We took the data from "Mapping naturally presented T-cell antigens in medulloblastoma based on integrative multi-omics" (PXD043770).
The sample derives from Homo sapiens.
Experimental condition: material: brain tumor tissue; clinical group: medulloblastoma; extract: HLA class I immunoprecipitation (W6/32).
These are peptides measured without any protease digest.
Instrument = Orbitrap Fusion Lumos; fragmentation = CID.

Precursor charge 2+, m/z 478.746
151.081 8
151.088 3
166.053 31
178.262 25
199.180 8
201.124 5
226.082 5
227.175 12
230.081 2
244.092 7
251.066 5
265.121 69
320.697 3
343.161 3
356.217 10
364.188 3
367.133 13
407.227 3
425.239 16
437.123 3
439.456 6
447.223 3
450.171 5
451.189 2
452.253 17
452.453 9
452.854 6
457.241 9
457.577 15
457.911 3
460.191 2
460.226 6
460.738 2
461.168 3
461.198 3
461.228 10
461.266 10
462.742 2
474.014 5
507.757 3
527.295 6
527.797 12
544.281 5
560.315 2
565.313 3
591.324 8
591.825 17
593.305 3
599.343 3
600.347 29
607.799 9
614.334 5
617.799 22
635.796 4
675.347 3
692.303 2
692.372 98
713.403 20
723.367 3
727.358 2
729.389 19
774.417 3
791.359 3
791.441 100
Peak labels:
166.05 → y1 +M(ox)
265.12 → y2 +V
364.19 → y3 +V
614.33 → y5 +HL
713.40 → y6 +V
244.09 → b2 +NE
343.16 → b3 +V
593.31 → b5 +HL
692.37 → b6 +V
791.44 → b7 +V
201.12 → y2-CH4SO
226.08 → b2-H2O
675.35 → b6-NH3
774.42 → b7-NH3
565.31 → a5
Suggested sequence: NEVHLVVM(ox), probability 99%
PTMs: oxidation on M8
Calculated mass: 955.4797 Da
Protein: E3 ubiquitin-protein ligase UBR4 (UBR4, Q5T4S7)
Protein's organism: Homo sapiens
Residues whose order the peaks leave open: N1-E2, H4-L5